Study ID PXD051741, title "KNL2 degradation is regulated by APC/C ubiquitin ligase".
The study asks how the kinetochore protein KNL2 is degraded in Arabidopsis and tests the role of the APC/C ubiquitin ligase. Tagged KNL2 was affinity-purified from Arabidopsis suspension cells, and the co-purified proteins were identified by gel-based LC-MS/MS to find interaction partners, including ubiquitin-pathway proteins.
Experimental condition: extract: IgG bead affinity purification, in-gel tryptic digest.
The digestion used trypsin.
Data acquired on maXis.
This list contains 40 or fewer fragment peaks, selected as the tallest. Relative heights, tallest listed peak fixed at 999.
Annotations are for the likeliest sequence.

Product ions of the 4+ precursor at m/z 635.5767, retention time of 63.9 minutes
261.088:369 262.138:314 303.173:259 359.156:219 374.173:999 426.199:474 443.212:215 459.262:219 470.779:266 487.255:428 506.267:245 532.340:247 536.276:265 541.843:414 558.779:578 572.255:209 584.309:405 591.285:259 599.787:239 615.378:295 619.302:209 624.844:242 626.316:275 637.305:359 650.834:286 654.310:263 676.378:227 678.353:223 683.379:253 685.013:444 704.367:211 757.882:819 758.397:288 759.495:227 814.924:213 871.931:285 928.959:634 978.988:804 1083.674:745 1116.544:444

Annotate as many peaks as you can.
261.088 [b2], 262.138 [y2], 359.156 [y3-18], 374.173 [b3], 426.199 [int(PVND)], 443.212 [int(DLDV)], 459.262 [a4], 487.255 [b4], 558.779 [y9^2], 584.309 [b5], 619.302 [y5], 650.834 [y11^2], 654.310 [int(PVNDLD)], 683.379 [b6], 685.013 [y18^3], 757.882 [y13^2], 871.931 [y15^2], 928.959 [y16^2], 1116.544 [y9]

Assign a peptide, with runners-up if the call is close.
- MEILPVNDLDVALHNFVNKDDK (0.99)

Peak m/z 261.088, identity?
The peak at m/z 261.088 belongs to b2, i.e. the first 2 residues (ME), charge 1+.

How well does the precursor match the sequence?
Error in ppm: -0.4 (calculated m/z 635.5770).